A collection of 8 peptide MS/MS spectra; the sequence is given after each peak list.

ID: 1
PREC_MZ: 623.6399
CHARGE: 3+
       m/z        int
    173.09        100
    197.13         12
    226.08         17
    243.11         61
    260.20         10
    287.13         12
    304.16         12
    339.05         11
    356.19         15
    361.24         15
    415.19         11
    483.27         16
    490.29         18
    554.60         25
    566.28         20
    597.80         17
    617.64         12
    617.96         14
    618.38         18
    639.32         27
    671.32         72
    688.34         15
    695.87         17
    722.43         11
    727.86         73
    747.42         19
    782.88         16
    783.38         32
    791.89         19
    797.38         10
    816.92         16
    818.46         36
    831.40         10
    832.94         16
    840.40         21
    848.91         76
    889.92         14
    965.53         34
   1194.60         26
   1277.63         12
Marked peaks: 260.20: y_2 +LK | 361.24: y_3 +T | 490.29: y_4 +E | 618.38: y_5 +K | 747.42: y_6 +E | 818.46: y_7 +A | 965.53: y_8 +F | 483.27: y_8 2+ | 1194.60: y_10 +ND | 597.80: y_10 2+ | 671.32: y_11 2+ +M[+15.9949] | 727.86: y_12 2+ +L | 791.89: y_13 2+ +Q | 848.91: y_14 2+ +N | 566.28: y_14 3+ | 173.09: b_2 +TA | 287.13: b_3 +N | 415.19: b_4 +Q | 1277.63: y_11-CH4SO | 639.32: y_11-CH4SO 2+ | 695.87: y_12-CH4SO 2+ | 782.88: y_13-H2O 2+ | 783.38: y_13-NH3 2+ | 816.92: y_14-CH4SO 2+ | 840.40: y_14-NH3 2+ | 617.64: prec-H2O 3+ | 617.96: prec-NH3 3+ | 243.11: int. NQ | 356.19: int. NQL
What it could be: {"TANQLM[+15.9949]NDFAEKETLK": "99%"}
Mass error: -0.4 ppm
Explained intensity: 84%
Observed mass: 1867.898 Da

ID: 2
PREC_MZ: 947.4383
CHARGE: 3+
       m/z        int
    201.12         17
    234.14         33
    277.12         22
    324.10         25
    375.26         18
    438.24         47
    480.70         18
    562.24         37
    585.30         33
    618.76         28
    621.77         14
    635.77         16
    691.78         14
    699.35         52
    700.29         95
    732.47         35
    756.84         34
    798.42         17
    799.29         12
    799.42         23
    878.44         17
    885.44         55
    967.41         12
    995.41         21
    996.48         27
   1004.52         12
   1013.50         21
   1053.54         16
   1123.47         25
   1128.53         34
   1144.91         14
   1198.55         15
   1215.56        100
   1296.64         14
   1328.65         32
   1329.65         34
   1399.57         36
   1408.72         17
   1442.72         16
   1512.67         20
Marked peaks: 234.14: y_2 +SK | 438.24: y_4 +GF | 585.30: y_5 +F | 699.35: y_6 +N | 798.42: y_7 +V | 885.44: y_8 +S | 1013.50: y_9 +Q | 1128.53: y_10 +D | 1215.56: y_11 +S | 1328.65: y_12 +L | 324.10: b_2 +YC[+57.0215] | 799.29: b_6 | 995.41: b_8 +PV | 1123.47: b_9 +Q | 562.24: b_9 2+ | 635.77: b_10 2+ +F | 1399.57: b_11 +E | 700.29: b_11 2+ | 1512.67: b_12 +I | 756.84: b_12 2+ | 996.48: y_9-NH3 | 1198.55: y_11-NH3 | 691.78: b_11-NH3 2+ | 967.41: a_8 | 201.12: int. LS | 277.12: int. FE | 1329.65: y_12 M+1
What it could be: {"YC[+57.0215]M[+15.9949]GDRPVQFEILSDQSVNFGFSK": "99%"}
Mass error: -0.5 ppm
Explained intensity: 79%
Observed mass: 2839.293 Da

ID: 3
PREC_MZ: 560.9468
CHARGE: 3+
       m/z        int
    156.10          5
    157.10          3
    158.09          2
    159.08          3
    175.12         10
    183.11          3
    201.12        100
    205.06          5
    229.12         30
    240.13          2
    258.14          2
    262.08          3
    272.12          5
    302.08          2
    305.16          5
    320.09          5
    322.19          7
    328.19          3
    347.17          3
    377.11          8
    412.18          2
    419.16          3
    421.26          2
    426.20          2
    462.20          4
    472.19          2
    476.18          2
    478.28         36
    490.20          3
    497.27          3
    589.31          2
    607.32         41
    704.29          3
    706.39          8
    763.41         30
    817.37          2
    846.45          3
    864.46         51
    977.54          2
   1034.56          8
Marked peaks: 175.12: y_1 +R | 322.19: y_2 +F | 421.26: y_3 +V | 478.28: y_4 +G | 607.32: y_5 +E | 706.39: y_6 +V | 763.41: y_7 +G | 864.46: y_8 +T | 977.54: y_9 +I | 1034.56: y_10 +G | 229.12: b_2 +DI | 328.19: b_3 +V | 704.29: b_7 | 817.37: b_8 +I | 158.09: y_1-NH3 | 305.16: y_2-NH3 | 589.31: y_5-H2O | 846.45: y_8-H2O | 201.12: a_2 | 157.10: int. GV | 159.08: int. TG | 205.06: int. GM[+15.9949] | 240.13: int. TGV-H2O | 258.14: int. TGV | 262.08: int. GM[+15.9949]G | 272.12: int. VDG | 320.09: int. DGM[+15.9949] | 377.11: int. DGM[+15.9949]G | 419.16: int. VDGM[+15.9949]
What it could be: {"DIVDGM[+15.9949]GITGVEGVFR": "99%"}
Mass error: -0.2 ppm
Explained intensity: 93%
Observed mass: 1679.819 Da

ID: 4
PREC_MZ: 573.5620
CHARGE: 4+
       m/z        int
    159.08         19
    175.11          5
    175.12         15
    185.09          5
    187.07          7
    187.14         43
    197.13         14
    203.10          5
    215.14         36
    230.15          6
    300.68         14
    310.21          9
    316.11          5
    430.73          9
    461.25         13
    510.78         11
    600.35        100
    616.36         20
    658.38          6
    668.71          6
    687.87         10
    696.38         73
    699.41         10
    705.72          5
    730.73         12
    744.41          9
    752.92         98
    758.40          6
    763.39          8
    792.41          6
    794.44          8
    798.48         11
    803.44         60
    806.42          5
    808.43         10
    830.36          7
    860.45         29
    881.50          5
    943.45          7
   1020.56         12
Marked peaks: 175.12: y_1 +R | 763.39: y_7 | 860.45: y_8 +P | 430.73: y_8 2+ | 658.38: y_12 2+ | 881.50: y_16 2+ | 668.71: y_18 3+ +EI | 730.73: y_20 3+ +GE | 159.08: b_2 +TG | 808.43: b_15 2+ | 830.36: b_8-H2O
What it could be: {"TGEEINFGKLITKPSEGTTLR": "90%"}
Mass error: +0.9 ppm
Explained intensity: 17%
Observed mass: 2290.219 Da

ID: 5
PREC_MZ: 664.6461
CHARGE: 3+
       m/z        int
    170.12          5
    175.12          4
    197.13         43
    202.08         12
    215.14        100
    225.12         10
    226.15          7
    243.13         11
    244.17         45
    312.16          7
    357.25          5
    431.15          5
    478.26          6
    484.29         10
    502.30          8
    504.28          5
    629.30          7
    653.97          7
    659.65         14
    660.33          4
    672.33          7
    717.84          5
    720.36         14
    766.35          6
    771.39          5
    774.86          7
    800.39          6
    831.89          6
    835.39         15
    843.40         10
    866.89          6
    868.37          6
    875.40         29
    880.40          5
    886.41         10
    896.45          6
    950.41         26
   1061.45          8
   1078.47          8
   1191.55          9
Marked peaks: 244.17: y_2 +PK | 357.25: y_3 +L | 504.28: y_4 +M[+15.9949] | 720.36: y_6 +SE | 835.39: y_7 +D | 950.41: y_8 +D | 1078.47: y_9 +Q | 1191.55: y_10 +L | 660.33: y_11 2+ +K | 717.84: y_12 2+ +D | 774.86: y_13 2+ +N | 831.89: y_14 2+ +N | 875.40: y_15 2+ +S | 243.13: b_2 +EI | 226.15: y_2-H2O | 771.39: y_7-CH4SO | 886.41: y_8-CH4SO | 1061.45: y_9-NH3 | 766.35: y_13-NH3 2+ | 843.40: y_15-CH4SO 2+ | 866.89: y_15-NH3 2+ | 225.12: b_2-H2O | 312.16: b_3-H2O | 896.45: b_8-H2O | 215.14: a_2 | 202.08: int. SN | 431.15: int. SNND
What it could be: {"EISNNDKLQDDSEM[+15.9949]LPK": "99%"}
Mass error: +0.6 ppm
Explained intensity: 75%
Observed mass: 1990.916 Da

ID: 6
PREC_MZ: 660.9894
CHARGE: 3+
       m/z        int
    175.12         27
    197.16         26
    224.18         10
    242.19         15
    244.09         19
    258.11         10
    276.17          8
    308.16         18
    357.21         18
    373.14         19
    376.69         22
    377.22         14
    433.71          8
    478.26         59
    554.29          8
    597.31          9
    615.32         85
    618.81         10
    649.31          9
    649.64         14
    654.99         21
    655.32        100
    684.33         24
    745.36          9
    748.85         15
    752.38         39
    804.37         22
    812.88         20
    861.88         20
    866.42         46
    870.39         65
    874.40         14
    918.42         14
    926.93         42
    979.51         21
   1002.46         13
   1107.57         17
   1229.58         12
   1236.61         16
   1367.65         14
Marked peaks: 175.12: y_1 +R | 276.17: y_2 +T | 377.22: y_3 +T | 478.26: y_4 +T | 615.32: y_5 +H | 308.16: y_5 2+ | 752.38: y_6 +H | 376.69: y_6 2+ | 866.42: y_7 +N | 433.71: y_7 2+ | 979.51: y_8 +L | 1107.57: y_9 +Q | 554.29: y_9 2+ | 1236.61: y_10 +E | 618.81: y_10 2+ | 1367.65: y_11 +M | 684.33: y_11 2+ | 748.85: y_12 2+ +E | 812.88: y_13 2+ +Q | 870.39: y_14 2+ +D | 926.93: y_15 2+ +L | 242.19: b_2 +KL | 357.21: b_3 +D | 745.36: b_6 +QEM | 874.40: b_7 +E | 1002.46: b_8 +Q | 1229.58: b_10 +LN | 597.31: y_5-H2O | 804.37: y_13-NH3 2+ | 861.88: y_14-NH3 2+ | 918.42: y_15-NH3 2+ | 224.18: b_2-H2O | 654.99: prec-H2O 3+ | 655.32: prec-NH3 3+ | 244.09: int. DQ | 258.11: int. QE | 373.14: int. DQE
What it could be: {"KLDQEMEQLNHHTTTR": "99%"}
Mass error: -1.0 ppm
Explained intensity: 95%
Observed mass: 1979.946 Da

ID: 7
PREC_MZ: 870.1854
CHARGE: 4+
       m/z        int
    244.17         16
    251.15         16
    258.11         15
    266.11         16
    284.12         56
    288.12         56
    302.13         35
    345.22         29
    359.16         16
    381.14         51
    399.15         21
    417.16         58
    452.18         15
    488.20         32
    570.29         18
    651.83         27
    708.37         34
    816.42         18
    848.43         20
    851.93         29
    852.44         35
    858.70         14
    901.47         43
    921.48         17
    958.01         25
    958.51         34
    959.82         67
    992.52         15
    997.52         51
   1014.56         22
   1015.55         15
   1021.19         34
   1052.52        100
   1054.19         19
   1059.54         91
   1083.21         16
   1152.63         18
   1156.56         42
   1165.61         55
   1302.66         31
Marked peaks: 345.22: y_3 +AVR | 848.43: y_7 | 1052.52: y_9 +GF | 1165.61: y_10 +L | 1302.66: y_11 +H | 651.83: y_11 2+ | 708.37: y_12 2+ +I | 816.42: y_14 2+ +TD | 851.93: y_15 2+ +A | 901.47: y_16 2+ +V | 958.01: y_17 2+ +L | 1014.56: y_18 2+ +I | 921.48: y_24 3+ | 959.82: y_25 3+ +D | 997.52: y_26 3+ +L | 1021.19: y_27 3+ +A | 1059.54: y_28 3+ +D | 1083.21: y_29 3+ +A | 302.13: b_3 +[+42.0106]-STA | 417.16: b_4 +D | 488.20: b_5 +A | 284.12: b_3-H2O | 399.15: b_4-H2O | 251.15: int. IH | 258.11: int. ADA | 288.12: int. TAD | 359.16: int. TADA | 852.44: y_15 2+ M+1 | 958.51: y_17 2+ M+1
What it could be: {"[+42.0106]-STADALDDENTFKILVATDIHLGFMEKDAVR": "99%"}
Mass error: -0.2 ppm
Explained intensity: 82%
Observed mass: 3476.712 Da

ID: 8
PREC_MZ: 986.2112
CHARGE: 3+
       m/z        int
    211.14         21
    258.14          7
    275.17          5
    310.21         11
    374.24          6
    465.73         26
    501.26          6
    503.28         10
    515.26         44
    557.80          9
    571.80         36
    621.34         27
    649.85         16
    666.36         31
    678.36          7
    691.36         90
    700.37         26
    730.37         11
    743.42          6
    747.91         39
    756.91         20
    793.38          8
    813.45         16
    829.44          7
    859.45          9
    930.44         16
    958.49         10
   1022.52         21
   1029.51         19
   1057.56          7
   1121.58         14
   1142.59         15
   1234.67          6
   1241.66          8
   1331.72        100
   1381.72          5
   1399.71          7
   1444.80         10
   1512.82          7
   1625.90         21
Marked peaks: 275.17: y_2 +QK | 374.24: y_3 +V | 503.28: y_4 +E | 859.45: y_7 +EQV | 1022.52: y_8 +Y | 1121.58: y_9 +V | 1234.67: y_10 +L | 1331.72: y_11 +P | 666.36: y_11 2+ | 1444.80: y_12 +I | 793.38: b_7 | 930.44: b_8 +H | 465.73: b_8 2+ | 1029.51: b_9 +V | 515.26: b_9 2+ | 1142.59: b_10 +I | 571.80: b_10 2+ | 1241.66: b_11 +V | 621.34: b_11 2+ | 649.85: b_12 2+ +G | 700.37: b_13 2+ +T | 1512.82: b_14 +L | 756.91: b_14 2+ | 1625.90: b_15 +I | 813.45: b_15 2+ | 258.14: y_2-NH3 | 1381.72: b_13-H2O | 691.36: b_13-H2O 2+ | 747.91: b_14-H2O 2+ | 211.14: int. IP | 310.21: int. PLV | 730.37: int. PLVYEQ
What it could be: {"DALENHLHVIVGTLIPLVYEQVEVQK": "99%"}
Mass error: +1.6 ppm
Explained intensity: 92%
Observed mass: 2955.612 Da

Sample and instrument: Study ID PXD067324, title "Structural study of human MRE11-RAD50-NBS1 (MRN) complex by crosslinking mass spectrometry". The sample was taken from Homo sapiens. Proteins were cut into peptides with trypsin. The data come from Orbitrap Exploris 480. These are deconvoluted peaks, so an ion of higher charge, the precursor included, can appear at its 1+ m/z.